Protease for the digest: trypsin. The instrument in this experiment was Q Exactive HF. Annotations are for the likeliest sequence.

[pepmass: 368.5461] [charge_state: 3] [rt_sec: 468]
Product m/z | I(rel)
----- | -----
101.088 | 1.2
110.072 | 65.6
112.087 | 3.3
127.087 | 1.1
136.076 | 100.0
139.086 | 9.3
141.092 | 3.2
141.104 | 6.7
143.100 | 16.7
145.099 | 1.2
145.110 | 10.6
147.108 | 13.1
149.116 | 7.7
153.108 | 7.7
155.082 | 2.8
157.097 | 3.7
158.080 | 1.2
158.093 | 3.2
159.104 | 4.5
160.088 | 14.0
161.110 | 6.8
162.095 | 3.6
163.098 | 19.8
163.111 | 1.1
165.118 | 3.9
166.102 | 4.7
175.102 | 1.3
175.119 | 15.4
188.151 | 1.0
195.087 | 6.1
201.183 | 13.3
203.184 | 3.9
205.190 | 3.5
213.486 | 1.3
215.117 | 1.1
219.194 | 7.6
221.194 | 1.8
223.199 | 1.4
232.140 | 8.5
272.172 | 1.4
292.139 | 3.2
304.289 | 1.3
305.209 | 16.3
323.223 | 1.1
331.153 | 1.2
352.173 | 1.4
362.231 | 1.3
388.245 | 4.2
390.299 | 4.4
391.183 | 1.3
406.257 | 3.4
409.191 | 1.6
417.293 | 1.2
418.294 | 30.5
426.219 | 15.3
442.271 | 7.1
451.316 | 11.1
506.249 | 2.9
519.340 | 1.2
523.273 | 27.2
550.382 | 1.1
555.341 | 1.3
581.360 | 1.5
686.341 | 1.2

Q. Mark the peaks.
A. y1 = 175.119, y2 = 232.140, y4 = 426.219, y5 = 523.273, y6 = 686.341, b1 = 418.294, b2 = 581.360, y1-NH3 = 158.093, y3-NH3 = 352.173, y4-NH3 = 409.191, y5-NH3 = 506.249, a1 = 390.299, PG-CO internal = 127.087, PG internal = 155.082, GH internal = 195.087, PGH internal = 292.139, immonium H = 110.072, immonium R-NH3 = 112.087, immonium Y = 136.076

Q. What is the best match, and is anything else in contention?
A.
- (+304.21)-IYPGHGR (high)

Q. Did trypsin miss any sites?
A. None were missed.

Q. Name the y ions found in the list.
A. y1, y2, y4, y5 and y6.

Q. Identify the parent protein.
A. Large ribosomal subunit protein eL24 (A0A3Q1GCE7), residues 13 to 19 (not unique: other genes encoding it, 1).

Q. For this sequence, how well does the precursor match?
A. That is an error of -2.3 ppm, since the calculated m/z is 368.5470.